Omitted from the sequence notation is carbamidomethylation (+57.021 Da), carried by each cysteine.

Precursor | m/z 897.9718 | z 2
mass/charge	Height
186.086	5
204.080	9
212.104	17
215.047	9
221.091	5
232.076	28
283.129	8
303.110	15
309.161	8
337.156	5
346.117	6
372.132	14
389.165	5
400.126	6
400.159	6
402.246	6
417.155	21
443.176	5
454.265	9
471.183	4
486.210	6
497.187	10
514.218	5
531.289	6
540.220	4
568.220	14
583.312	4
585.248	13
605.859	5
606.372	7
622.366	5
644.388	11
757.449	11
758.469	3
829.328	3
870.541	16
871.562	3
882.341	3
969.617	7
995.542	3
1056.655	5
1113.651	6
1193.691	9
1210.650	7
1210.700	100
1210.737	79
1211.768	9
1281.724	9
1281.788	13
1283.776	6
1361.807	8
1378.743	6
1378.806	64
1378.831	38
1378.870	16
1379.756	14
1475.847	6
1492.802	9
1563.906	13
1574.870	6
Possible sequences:
1. ACANPAPGSVILLENLR: 0.99
Mass error: -9.3 ppm
Intensity explained: 54%
Bond coverage: 11 of 16
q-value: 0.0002
Stretches of unproven order: A1-C2, P5-A6, N15-R17
Marked peaks: int. AN (186.086); a(2) (204.080); int. NP (212.104); b(2) (232.076); b(3) (303.110); int. CAN (346.117); b(4)-NH3 (400.126); y(3) (402.246); b(4) (417.155); int. PGSVI (454.265); b(5)-NH3 (497.187); y(4) (531.289); b(6)-NH3 (568.220); b(6) (585.248); y(11) 2+ (605.859); y(6) (757.449); y(7) (870.541); y(8) (969.617); y(9) (1056.655); y(10) (1113.651); y(11)-NH3 (1193.691); y(11) (1210.700); y(13) (1378.806); y(14)-NH3 (1475.847); y(15) (1563.906)

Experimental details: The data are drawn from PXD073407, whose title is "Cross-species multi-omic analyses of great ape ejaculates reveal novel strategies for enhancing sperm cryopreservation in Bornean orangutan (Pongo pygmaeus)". The study covers Pan troglodytes and Pongo pygmaeus. Recorded for this sample: material: sperm cells. Protein digestion was performed with trypsin. Measurements were performed with Orbitrap Fusion as the instrument.